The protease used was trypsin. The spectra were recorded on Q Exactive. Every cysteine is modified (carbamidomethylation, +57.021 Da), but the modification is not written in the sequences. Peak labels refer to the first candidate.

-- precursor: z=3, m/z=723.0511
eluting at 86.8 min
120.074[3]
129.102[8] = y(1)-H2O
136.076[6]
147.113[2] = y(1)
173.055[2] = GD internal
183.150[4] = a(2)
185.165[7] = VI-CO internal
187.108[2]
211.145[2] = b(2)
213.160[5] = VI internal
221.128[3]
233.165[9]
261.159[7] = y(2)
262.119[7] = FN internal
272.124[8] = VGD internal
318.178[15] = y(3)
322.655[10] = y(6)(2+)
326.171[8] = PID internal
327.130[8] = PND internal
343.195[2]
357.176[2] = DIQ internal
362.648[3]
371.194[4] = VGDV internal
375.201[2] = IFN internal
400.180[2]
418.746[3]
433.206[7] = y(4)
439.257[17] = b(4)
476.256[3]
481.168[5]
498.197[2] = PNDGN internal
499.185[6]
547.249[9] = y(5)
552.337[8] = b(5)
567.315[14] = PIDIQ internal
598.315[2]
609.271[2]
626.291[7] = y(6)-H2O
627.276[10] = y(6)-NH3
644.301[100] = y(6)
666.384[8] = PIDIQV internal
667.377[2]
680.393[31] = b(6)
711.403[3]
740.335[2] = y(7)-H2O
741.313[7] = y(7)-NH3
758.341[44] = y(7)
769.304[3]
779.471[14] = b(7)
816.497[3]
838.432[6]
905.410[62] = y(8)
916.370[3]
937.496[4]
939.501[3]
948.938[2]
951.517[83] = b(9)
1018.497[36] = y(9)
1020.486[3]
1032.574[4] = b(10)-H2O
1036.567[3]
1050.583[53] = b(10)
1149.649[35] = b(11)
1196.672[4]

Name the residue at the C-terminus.
The residue is lysine (K).

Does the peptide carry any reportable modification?
No, there is none to report.

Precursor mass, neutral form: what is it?
Subtract 1.00728 from the m/z and multiply the result by 3: 2166.131 Da.

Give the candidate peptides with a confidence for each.
IPIDIQVGDVVIFNPNDGNK [0.99]

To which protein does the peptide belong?
20 kDa chaperonin (PF3D7_1333000, Q8IDZ8), residues 114 to 133.

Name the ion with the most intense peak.
At m/z 644.301: y(6), corresponding to the last 6 residues (PNDGNK), charge 1+.